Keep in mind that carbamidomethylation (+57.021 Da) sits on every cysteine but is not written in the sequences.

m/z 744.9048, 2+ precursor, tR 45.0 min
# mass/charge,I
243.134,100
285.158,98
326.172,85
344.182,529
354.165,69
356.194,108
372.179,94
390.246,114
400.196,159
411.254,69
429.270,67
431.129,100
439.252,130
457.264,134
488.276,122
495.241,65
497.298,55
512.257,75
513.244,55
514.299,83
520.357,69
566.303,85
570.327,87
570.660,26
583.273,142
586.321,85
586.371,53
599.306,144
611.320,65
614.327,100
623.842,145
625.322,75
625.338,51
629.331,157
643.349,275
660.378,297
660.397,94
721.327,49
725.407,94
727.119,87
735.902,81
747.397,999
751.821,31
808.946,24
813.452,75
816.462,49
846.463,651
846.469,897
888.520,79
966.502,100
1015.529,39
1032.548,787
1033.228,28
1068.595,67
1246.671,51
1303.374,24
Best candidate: IETLWVSTAEAIR [99%]
PTMs: none
Mass error: -2.2 ppm
Bond coverage: 7 of 12
Labelled peaks:
  488.276 y4+
  660.378 y6+
  747.397 y7+
  846.469 y8+
  1032.548 y9+
  1246.671 y11+
  623.842 y11++
  243.134 b2+
  344.182 b3+
  457.264 b4+
  643.349 b5+
  1015.529 y9-NH3+
  326.172 b3-H2O+
  439.252 b4-H2O+
  625.338 b5-H2O+
  429.270 a4+
  735.902 p-H2O++

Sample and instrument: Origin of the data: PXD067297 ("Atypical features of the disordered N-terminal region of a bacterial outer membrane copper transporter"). The analysed material came from Caulobacter vibrioides NA1000. Sample details: strain: NA1000; medium: PYE. Enzyme used for proteolysis: trypsin. The instrument in this experiment was timsTOF Pro.